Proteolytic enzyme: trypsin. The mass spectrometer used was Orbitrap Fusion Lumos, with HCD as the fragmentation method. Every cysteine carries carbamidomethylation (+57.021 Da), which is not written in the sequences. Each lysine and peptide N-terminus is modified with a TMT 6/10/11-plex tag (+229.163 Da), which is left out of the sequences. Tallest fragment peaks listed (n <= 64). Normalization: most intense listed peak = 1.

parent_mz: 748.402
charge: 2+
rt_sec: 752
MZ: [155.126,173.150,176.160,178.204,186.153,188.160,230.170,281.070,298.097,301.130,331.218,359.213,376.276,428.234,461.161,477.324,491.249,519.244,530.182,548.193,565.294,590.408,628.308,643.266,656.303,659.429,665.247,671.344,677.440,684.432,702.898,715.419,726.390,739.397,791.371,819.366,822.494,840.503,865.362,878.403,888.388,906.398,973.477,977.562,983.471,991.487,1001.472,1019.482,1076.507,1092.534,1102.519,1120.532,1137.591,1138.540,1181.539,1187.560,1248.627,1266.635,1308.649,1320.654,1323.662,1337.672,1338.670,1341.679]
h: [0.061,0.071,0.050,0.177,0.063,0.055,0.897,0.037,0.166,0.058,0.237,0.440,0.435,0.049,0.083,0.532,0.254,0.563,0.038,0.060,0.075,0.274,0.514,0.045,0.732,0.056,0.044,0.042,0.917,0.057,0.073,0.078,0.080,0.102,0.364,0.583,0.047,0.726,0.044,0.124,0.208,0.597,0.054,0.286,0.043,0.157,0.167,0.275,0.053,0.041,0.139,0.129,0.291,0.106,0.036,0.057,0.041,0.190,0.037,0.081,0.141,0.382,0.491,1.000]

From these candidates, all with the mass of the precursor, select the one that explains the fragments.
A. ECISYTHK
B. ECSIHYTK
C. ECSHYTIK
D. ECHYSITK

ECHYSITK, listed as D. The b and y ions that match come to 7 for A, 8 for B, 8 for C and 14 for D.

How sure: 0.99
Assigned peaks:
| m/z | ion |
|---|---|
| 230.170 | intact tag |
| 298.097 | int(CH) |
| 301.130 | int(HY) |
| 331.218 | a1+ |
| 359.213 | b1+ |
| 376.276 | y1+ |
| 461.161 | int(CHY) |
| 477.324 | y2+ |
| 491.249 | a2+ |
| 519.244 | b2+ |
| 548.193 | int(CHYS) |
| 590.408 | y3+ |
| 628.308 | a3+ |
| 656.303 | b3+ |
| 659.429 | y4-H2O+ |
| 677.440 | y4+ |
| 739.397 | prec-H2O++ |
| 791.371 | a4+ |
| 819.366 | b4+ |
| 822.494 | y5-H2O+ |
| 840.503 | y5+ |
| 878.403 | a5+ |
| 888.388 | b5-H2O+ |
| 906.398 | b5+ |
| 977.562 | y6+ |
| 991.487 | a6+ |
| 1001.472 | b6-H2O+ |
| 1019.482 | b6+ |
| 1092.534 | a7+ |
| 1102.519 | b7-H2O+ |
| 1120.532 | b7+ |
| 1137.591 | y7+ |